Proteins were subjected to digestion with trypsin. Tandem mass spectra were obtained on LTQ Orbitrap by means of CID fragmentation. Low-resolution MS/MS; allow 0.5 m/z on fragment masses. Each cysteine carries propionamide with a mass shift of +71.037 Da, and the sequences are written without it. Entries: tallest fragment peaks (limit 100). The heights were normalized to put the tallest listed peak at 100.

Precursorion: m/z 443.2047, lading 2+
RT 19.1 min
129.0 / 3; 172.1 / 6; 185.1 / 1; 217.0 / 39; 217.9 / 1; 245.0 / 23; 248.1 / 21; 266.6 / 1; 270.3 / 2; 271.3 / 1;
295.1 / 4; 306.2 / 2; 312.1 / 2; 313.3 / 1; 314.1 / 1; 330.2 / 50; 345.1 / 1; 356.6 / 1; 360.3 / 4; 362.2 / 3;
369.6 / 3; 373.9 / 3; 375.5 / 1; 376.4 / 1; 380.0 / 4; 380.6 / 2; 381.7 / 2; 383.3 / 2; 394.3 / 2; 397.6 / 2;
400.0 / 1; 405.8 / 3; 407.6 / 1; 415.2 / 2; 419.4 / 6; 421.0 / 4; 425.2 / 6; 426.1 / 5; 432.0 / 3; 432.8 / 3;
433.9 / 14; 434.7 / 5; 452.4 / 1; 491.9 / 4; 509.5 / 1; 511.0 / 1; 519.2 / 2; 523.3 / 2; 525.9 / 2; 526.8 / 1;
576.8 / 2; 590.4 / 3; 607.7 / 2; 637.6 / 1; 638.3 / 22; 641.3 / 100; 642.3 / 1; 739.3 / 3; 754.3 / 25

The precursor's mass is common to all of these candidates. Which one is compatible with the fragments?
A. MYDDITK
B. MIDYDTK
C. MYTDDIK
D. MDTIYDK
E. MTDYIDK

Result: B, MIDYDTK. b and y ions matched in the spectrum: 5 for A, 9 for B, 5 for C, 3 for D and 4 for E.

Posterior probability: 99%
Peak labels:
y2 248.1
y5 641.3
y6 754.3
b2 245.0
b3 360.3
b5 638.3
b6 739.3
y1-H2O 129.0
a2 217.0
parent-H2O²⁺ 433.9
y5 M+1 642.3